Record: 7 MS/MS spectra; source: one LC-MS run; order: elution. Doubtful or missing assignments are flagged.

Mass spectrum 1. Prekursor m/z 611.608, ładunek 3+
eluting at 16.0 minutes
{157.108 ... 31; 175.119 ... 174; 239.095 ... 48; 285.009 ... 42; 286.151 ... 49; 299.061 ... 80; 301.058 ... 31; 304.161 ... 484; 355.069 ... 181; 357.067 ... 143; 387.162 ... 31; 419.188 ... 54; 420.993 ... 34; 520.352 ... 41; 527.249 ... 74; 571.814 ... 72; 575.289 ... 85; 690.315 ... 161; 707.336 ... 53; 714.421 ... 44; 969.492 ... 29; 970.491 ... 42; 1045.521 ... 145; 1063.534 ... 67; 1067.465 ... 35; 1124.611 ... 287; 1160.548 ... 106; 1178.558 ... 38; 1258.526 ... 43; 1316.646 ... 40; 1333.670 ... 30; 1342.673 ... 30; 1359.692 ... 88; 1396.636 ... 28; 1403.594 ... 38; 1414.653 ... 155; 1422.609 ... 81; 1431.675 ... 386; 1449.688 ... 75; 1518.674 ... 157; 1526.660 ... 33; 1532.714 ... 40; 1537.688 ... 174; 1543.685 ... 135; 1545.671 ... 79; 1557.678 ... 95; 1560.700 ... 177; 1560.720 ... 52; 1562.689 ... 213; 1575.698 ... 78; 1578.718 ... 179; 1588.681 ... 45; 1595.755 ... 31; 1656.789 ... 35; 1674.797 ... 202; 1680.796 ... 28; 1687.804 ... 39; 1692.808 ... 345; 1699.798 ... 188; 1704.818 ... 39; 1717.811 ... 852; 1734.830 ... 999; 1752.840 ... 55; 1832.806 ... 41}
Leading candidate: [TMTpro]-RS[Phospho]PSSEDDRDER (about even, 60%); or [TMTpro]-RSPSS[Phospho]EDDRDER (less likely, 20%); or [TMTpro]-RSPS[Phospho]SEDDRDER (less likely, 15%)
Labelled peaks for the first candidate:
175.119,y1
304.161,y2
419.188,y3
575.289,y4
690.315,y5
1258.526,b8
157.108,y1-H2O
286.151,y2-H2O
714.421,b4-H3PO4
1045.521,b7-H3PO4
1160.548,b8-H3PO4
1316.646,b9-H3PO4
1431.675,b10-H3PO4
1560.720,b11-H3PO4
1832.806,parent
387.162,internal DDR

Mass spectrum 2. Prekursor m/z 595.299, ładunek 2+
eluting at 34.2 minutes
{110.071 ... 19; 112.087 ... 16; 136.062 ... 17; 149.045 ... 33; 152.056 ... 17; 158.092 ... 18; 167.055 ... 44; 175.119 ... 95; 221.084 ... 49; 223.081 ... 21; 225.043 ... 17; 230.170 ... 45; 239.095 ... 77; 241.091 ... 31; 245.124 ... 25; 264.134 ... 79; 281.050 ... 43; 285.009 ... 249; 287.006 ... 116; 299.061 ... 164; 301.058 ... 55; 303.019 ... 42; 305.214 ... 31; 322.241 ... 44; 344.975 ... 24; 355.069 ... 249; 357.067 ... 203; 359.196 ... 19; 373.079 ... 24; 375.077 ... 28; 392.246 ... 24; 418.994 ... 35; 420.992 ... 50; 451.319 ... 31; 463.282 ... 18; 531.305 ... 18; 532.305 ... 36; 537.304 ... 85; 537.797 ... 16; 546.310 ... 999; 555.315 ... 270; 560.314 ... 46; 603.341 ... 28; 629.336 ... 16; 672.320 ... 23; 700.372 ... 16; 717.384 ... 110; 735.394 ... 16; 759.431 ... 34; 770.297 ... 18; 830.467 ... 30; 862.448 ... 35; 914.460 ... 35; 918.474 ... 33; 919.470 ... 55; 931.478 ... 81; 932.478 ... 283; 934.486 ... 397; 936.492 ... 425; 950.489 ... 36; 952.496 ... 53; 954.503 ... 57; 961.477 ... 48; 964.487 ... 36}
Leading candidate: [TMTpro]-SAS[Phospho]ANISR (almost certain, 99%)
Labelled peaks:
175.119,y1
560.314,y5
392.246,b1
463.282,b2
158.092,y1-NH3
245.124,y2-NH3
629.336,y6-H3PO4
700.372,y7-H3PO4
532.305,b3-H3PO4
603.341,b4-H3PO4
717.384,b5-H3PO4
830.467,b6-H3PO4
546.310,parent-H3PO4(2+)
112.087,immonium R-NH3
305.214,whole tag

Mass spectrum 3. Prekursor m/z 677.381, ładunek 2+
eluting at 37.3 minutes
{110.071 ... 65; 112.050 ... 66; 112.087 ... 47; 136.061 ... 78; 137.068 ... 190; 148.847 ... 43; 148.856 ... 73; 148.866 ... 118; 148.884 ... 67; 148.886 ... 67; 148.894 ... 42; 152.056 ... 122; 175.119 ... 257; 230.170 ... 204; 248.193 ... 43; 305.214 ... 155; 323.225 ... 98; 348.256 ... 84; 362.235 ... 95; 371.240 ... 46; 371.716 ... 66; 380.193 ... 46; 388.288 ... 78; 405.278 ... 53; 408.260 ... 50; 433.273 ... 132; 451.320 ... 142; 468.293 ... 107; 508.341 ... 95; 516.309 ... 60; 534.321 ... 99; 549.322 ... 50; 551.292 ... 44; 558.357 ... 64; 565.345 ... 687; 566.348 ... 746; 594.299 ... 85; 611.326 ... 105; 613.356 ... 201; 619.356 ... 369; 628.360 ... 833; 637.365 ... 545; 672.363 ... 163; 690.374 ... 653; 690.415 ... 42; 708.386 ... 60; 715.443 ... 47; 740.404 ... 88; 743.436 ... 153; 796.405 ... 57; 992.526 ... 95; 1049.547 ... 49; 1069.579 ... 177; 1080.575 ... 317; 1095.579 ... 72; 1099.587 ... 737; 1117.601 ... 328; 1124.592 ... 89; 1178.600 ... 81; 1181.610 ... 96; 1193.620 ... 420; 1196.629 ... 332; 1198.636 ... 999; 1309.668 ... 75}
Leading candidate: [TMTpro]-GPVGQPGPQGR (highly likely, 90%)
Labelled peaks:
175.119,y1
611.326,y6
796.405,y8
992.526,y10
362.235,b1
558.357,b3
743.436,b5
594.299,y6-NH3
715.443,a5
112.087,immonium R-NH3
305.214,whole tag

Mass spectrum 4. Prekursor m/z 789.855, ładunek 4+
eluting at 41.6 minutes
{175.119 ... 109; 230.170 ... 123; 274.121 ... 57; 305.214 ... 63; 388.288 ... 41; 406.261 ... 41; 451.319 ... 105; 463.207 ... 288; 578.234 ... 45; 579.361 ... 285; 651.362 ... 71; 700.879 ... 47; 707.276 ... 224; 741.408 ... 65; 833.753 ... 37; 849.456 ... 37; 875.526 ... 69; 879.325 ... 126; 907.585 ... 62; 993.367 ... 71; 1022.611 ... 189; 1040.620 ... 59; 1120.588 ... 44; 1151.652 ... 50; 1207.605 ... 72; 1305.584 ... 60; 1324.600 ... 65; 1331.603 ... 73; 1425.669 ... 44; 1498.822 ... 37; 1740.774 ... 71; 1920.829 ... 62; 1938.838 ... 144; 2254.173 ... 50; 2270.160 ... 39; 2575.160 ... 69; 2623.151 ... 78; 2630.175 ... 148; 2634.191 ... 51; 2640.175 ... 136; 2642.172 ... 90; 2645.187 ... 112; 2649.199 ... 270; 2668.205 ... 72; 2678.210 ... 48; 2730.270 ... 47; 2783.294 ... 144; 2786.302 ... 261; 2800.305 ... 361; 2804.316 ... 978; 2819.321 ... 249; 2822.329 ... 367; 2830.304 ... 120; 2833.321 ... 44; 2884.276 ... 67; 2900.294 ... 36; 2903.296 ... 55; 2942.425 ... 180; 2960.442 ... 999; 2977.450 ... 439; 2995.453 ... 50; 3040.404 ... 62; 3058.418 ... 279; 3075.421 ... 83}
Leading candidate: [TMTpro]-TK[TMTpro]S[Phospho]DES[Phospho]GEEK[TMTpro]NGDEDC[Carbamidomethyl]QR (highly likely, 95%); or [TMTpro]-T[Phospho]K[TMTpro]SDES[Phospho]GEEK[TMTpro]NGDEDC[Carbamidomethyl]QR (less likely, 5%)
Labelled peaks for the first candidate:
175.119,y1
463.207,y3
578.234,y4
707.276,y5
879.325,y7
993.367,y8
1425.669,y9
1740.774,y12
406.261,b1
1120.588,b4
1938.838,y14-H3PO4
907.585,b3-H3PO4
1022.611,b4-H3PO4
1151.652,b5-H3PO4
305.214,whole tag

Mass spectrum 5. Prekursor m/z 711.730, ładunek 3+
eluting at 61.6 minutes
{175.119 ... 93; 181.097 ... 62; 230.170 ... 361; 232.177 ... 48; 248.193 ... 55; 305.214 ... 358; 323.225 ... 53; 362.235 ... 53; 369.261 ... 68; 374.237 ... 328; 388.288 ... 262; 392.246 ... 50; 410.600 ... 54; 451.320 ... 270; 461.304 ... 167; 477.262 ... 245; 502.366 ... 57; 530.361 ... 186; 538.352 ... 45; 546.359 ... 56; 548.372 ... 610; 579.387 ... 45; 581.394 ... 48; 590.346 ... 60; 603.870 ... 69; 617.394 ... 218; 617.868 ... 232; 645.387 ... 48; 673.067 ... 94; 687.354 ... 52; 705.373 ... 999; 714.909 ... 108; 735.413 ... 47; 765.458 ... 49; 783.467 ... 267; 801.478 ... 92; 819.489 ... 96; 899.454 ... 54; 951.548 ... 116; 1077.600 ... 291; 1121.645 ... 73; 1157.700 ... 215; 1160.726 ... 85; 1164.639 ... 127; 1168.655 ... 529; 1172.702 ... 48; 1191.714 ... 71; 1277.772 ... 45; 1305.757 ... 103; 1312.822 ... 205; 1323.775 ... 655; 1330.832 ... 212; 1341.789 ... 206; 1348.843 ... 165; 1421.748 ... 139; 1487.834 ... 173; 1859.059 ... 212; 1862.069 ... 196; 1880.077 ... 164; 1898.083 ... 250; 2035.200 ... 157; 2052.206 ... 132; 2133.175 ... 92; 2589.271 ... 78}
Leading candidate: [TMTpro]-GDIDPK[TMTpro]PSS[Phospho]PK[TMTpro] (highly likely, 95%)
Labelled peaks:
451.320,y1
548.372,y2
899.454,y5
714.909,y7(2+)
362.235,b1
477.262,b2
590.346,b3
705.373,b4
617.868,b6(2+)
530.361,y2-H2O
617.394,y3-H3PO4
801.478,y5-H3PO4
1330.832,y7-H3PO4
1487.834,b9-H3PO4
2133.175,parent
645.387,internal DPK[TMTpro]
305.214,whole tag

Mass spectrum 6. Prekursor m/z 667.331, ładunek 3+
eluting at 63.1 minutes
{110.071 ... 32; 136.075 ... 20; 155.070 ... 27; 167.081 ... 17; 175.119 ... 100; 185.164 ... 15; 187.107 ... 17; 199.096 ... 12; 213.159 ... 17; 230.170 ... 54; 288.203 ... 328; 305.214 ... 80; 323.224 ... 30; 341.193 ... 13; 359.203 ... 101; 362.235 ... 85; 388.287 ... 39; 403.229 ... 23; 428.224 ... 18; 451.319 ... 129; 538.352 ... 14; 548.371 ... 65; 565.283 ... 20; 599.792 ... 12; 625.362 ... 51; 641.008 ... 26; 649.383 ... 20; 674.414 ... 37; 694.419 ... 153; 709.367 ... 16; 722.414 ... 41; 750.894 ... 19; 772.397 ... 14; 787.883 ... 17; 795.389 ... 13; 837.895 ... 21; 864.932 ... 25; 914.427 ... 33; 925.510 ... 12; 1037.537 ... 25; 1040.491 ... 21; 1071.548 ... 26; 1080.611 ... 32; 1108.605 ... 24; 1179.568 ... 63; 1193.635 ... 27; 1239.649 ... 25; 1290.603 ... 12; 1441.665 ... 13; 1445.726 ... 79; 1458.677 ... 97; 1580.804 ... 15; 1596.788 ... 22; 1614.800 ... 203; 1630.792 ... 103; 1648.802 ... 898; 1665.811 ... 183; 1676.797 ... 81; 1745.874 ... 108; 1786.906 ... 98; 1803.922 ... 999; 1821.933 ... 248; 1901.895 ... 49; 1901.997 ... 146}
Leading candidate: [TMTpro]-TSTDRHS[Phospho]LSLDDIR (about even, 50%); or [TMTpro]-TSTDRHSLS[Phospho]LDDIR (less likely, 35%)
Labelled peaks for the first candidate:
175.119,y1
288.203,y2
403.229,y3
709.367,b4
1037.537,y9-H3PO4
1193.635,y10-H3PO4
1071.548,b7-H3PO4
1614.800,b12-H3PO4
110.071,immonium H
305.214,whole tag

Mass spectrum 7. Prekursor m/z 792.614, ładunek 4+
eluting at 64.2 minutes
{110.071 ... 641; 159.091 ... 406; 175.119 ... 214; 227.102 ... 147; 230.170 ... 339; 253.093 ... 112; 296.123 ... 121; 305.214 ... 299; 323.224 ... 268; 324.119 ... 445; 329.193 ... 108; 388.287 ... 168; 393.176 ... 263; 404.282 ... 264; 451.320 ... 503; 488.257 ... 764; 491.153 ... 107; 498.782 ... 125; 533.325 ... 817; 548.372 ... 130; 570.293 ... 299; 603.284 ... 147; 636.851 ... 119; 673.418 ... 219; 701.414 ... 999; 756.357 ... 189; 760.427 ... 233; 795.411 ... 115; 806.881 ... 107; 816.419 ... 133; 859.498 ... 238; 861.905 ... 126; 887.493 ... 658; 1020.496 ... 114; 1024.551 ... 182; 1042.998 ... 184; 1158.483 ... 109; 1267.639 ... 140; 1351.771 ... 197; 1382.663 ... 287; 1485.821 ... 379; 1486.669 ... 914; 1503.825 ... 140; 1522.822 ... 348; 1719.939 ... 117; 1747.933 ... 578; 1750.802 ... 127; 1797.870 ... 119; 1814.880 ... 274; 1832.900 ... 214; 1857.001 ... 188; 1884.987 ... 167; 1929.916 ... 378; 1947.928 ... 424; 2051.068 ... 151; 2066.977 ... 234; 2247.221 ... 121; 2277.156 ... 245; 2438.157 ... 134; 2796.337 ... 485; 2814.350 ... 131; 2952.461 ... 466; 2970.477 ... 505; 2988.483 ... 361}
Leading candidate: [TMTpro]-VEPAWHDQDETSS[Phospho]VK[TMTpro]S[Phospho]DGAGGAR (about even, 40%); or [TMTpro]-VEPAWHDQDETS[Phospho]SVK[TMTpro]S[Phospho]DGAGGAR (less likely, 30%); or [TMTpro]-VEPAWHDQDETS[Phospho]S[Phospho]VK[TMTpro]SDGAGGAR (less likely, 20%)
Labelled peaks for the first candidate:
175.119,y1
488.257,y6
603.284,y7
404.282,b1
533.325,b2
701.414,b4
887.493,b5
1024.551,b6
570.293,b7(2+)
1267.639,b8
1382.663,b9
756.357,b10(2+)
806.881,b11(2+)
673.418,a4
859.498,a5
110.071,immonium H
159.091,immonium W
305.214,whole tag

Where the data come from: The sample derives from Mus musculus. Conditions of this sample: material: chondrocytes; extract: phosphopeptide enriched (Fe-NTA); fraction: 11. The digesting enzyme was trypsin. The spectra were recorded on Orbitrap Fusion Lumos.